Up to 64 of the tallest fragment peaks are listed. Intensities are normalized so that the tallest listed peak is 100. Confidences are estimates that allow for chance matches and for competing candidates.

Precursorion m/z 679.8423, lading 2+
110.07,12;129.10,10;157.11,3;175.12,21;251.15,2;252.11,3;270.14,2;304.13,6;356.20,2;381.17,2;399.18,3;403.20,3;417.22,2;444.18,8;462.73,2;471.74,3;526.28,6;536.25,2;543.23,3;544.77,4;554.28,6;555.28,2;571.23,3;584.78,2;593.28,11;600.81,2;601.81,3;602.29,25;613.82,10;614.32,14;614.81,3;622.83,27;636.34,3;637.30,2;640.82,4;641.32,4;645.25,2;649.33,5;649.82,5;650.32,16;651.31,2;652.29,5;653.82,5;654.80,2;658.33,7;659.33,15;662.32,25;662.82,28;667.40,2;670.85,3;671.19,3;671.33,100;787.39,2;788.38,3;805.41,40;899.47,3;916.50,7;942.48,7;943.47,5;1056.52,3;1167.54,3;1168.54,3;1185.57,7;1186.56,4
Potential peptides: {"TCVLHPASHTHR": 0.90}
Mods: none | Molecular formula: C57H91N21O16S | Error: +2.0 ppm | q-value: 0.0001 | Source protein: O-acetylhomoserine/O-acetylserine sulfhydrylase (Amuc_0790, B2UQ89) | Residues: 381-392
What each peak is: 110.07 (immonium H); 157.11 (y1-H2O); 175.12 (y1); 304.13 (b3); 403.20 (y7^2); 417.22 (b4); 462.73 (y8-H2O^2); 471.74 (y8^2); 526.28 (a5); 554.28 (b5); 670.85 (p-H2O^2); 671.33 (p-NH3^2); 787.39 (y7-H2O); 788.38 (y7-NH3); 805.41 (y7); 942.48 (y8)

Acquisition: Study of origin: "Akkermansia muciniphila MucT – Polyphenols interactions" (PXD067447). The sample was obtained from Akkermansia muciniphila ATCC BAA-835. Experimental condition: strain: MucT (ATCC BAA-835); material: cells; medium: basal medium; treatment: vehicle control; time: 21 h. Proteolytic enzyme: trypsin. Measured on Orbitrap Exploris 480 (HCD).